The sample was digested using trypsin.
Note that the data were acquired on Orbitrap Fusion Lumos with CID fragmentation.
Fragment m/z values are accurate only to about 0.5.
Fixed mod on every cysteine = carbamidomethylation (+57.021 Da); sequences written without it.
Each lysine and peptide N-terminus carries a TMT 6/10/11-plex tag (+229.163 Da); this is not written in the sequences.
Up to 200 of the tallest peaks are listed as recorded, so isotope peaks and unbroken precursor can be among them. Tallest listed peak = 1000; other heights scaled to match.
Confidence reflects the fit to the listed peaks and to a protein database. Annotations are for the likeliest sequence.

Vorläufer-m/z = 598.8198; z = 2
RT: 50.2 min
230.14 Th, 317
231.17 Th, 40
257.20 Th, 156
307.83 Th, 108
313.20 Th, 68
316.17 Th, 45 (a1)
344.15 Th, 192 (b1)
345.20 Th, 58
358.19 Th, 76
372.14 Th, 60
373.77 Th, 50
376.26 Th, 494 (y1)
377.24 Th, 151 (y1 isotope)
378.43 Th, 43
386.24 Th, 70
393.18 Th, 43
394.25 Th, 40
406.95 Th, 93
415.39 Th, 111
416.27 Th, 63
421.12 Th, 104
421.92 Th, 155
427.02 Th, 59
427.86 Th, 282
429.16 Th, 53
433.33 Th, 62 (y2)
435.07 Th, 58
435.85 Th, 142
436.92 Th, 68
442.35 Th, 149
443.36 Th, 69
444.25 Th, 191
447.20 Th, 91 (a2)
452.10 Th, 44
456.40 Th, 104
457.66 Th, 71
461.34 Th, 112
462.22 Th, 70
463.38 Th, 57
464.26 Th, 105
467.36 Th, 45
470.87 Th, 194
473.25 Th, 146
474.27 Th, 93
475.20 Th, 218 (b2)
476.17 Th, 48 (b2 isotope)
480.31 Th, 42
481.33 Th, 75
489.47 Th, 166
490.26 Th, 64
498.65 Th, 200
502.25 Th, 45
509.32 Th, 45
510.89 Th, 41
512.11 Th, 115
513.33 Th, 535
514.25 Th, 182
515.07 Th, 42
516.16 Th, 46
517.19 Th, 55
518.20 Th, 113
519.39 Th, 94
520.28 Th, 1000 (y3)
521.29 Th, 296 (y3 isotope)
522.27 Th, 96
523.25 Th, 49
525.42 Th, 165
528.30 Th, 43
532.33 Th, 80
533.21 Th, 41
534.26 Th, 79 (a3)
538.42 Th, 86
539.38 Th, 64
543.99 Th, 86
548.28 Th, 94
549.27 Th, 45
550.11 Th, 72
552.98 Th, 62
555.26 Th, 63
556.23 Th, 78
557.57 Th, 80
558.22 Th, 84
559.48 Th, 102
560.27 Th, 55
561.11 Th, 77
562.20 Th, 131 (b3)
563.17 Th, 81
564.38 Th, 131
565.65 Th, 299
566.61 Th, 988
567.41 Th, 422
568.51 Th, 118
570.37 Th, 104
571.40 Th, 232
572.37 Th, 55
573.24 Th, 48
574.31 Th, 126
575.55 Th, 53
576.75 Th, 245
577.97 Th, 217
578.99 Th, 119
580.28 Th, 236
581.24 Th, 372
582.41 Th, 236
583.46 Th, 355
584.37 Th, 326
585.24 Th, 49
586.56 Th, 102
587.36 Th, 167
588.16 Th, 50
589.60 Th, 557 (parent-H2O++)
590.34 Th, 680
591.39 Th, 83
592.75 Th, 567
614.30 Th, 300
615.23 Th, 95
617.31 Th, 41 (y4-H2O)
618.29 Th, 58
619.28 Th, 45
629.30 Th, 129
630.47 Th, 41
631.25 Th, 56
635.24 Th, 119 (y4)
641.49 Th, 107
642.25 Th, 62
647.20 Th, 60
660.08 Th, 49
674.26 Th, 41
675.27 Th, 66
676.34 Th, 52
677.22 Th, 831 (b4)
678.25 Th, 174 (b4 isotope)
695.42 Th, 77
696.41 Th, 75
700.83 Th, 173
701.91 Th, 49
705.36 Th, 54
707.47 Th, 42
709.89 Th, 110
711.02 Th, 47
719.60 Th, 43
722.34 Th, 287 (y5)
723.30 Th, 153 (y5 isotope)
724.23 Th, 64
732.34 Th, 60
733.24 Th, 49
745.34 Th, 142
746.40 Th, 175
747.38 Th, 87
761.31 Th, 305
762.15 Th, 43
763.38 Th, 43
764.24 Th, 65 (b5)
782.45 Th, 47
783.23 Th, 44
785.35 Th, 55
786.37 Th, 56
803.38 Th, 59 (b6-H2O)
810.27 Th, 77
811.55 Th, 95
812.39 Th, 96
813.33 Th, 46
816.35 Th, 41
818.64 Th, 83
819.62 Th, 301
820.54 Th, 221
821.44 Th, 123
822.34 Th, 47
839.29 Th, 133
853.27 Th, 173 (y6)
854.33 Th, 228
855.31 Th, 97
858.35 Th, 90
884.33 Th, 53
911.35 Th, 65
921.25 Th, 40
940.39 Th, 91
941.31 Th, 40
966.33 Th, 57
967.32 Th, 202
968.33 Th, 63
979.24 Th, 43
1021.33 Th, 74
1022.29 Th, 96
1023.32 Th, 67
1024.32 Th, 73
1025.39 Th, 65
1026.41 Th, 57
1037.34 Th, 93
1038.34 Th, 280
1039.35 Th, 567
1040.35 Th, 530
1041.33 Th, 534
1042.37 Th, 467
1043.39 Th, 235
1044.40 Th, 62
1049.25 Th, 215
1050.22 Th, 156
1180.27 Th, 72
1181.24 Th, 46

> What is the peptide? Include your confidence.
NMSDSGK
Posterior probability: 0.95
Other contenders: -

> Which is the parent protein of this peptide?
Dedicator of cytokinesis protein 4 (DOCK4, Q8N1I0, Homo sapiens), residues 1778 to 1784.

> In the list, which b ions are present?
b1, b2, b3, b4 and b5.

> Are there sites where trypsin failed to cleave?
The peptide contains none.